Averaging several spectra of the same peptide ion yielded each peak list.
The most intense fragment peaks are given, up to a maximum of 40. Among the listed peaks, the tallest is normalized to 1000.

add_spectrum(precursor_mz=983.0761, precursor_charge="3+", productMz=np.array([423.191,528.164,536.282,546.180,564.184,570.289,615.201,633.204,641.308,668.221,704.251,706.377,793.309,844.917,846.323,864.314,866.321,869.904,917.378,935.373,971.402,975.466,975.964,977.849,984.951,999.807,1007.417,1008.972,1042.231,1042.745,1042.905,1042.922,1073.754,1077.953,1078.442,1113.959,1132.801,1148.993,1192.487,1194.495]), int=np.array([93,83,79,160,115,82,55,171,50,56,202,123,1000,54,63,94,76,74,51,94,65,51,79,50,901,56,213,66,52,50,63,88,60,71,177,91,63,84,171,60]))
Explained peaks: 1077.953 [y_20²⁺], 1148.993 [y_22²⁺ +AA], 564.184 [b_5], 793.309 [b_8 +SAA], 864.314 [b_9 +A], 935.373 [b_10 +A], 1192.487 [b_13 +GEA], 546.180 [b_5-H2O], 633.204 [b_6-H2O], 704.251 [b_7-H2O], 846.323 [b_9-H2O], 917.378 [b_10-H2O], 1078.442 [y_20²⁺ isotope]
Peptide: (+42.01)-MDSSTSAAAAGEAAVPPEDDVC(+57.02)SVC(+57.02)HDR, 60%; else anything else, 40%

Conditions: Origin (species): Zea mays. Frag. method: CID.